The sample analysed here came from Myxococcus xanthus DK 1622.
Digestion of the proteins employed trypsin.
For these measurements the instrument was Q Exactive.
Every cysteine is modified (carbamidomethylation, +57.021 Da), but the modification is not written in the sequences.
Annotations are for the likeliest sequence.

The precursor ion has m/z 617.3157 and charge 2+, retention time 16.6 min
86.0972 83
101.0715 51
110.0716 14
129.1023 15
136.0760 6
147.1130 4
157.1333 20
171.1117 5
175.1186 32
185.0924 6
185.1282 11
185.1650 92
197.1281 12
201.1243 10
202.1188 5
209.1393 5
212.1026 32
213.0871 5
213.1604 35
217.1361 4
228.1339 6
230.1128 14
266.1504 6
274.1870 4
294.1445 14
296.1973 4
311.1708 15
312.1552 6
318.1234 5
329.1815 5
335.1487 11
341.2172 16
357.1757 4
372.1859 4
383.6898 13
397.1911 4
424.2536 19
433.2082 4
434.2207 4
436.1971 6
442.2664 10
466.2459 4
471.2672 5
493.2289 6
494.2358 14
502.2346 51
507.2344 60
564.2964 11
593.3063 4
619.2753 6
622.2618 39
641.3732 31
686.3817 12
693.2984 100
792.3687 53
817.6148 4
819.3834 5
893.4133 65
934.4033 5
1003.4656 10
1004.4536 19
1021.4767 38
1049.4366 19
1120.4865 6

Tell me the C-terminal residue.
Arginine (R).

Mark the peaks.
175.12 → y1
335.15 → y2
436.20 → y3
507.23 → y4
622.26 → y5
693.30 → y6
792.37 → y7
893.41 → y8
1021.48 → y9
213.16 → b2
341.22 → b3
442.27 → b4
318.12 → y2-NH3
1003.47 → y9-H2O
1004.45 → y9-NH3
502.23 → y9-H2O²⁺
424.25 → b4-H2O
185.17 → a2
171.11 → VA internal
201.12 → TV internal
202.12 → QT-CO internal
212.10 → QT-H2O internal
228.13 → VQ internal
230.11 → QT internal
311.17 → VQT-H2O internal
329.18 → VQT internal
357.18 → VADA internal
86.10 → Imm-L/I
101.07 → Imm-Q

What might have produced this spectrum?
LVQTVADATCR
Assignment confidence: 0.99

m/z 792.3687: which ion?
Peak at m/z 792.3687, assigned y7: the last 7 residues (VADATCR), charge 1+.

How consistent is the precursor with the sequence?
The calculated m/z equals 617.3164; accordingly, the error equals -1.2 ppm.